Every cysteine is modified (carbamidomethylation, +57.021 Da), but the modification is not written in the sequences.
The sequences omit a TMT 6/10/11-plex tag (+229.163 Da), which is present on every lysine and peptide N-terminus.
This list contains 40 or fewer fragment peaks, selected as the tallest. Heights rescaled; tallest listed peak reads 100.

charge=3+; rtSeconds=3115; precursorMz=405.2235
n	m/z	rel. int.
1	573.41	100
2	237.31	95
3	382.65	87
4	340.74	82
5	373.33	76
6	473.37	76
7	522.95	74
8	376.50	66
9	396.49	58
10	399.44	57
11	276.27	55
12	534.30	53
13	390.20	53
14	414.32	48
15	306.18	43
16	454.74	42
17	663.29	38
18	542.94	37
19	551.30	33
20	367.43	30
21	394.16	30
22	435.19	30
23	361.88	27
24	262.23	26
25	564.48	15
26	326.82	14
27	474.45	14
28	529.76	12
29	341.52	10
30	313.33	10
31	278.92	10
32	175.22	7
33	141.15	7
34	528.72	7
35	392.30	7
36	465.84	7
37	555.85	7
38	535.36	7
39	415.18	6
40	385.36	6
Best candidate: LAHEVEMR [0.99]
Calculated mass: 1212.6488 Da | Explained intensity: 38% | Bonds covered: 6 of 7 | Protein: pyruvate, phosphate dikinase (PAPYR_9710, A0ABQ8UCJ7) | Species: Paratrimastix pyriformis | Neutral mass: 1212.649 Da | Peptide ends: one end was not made by the enzyme | Stretches of unproven order: L1-A2
Fragment matches:
b4 2+ 340.74
parent-H2O 3+ 399.44
b3 2+ 276.27
y4 534.30
b5 2+ 390.20
b2 414.32
y2 306.18
b6 2+ 454.74
y5 663.29
b3 551.30
y3 435.19
y1 175.22
y4 isotope 535.36
b2 isotope 415.18

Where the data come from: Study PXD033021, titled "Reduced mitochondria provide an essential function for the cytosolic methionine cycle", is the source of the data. In terms of species, the sample is from Paratrimastix pyriformis. Sample details: material: cells; tmt channels: differential centrifugation subcellular fractions (LOPIT). The proteins underwent trypsin digestion. Instrument: Orbitrap Fusion; fragmentation: CID. Expect fragment mass errors of up to 0.5 m/z.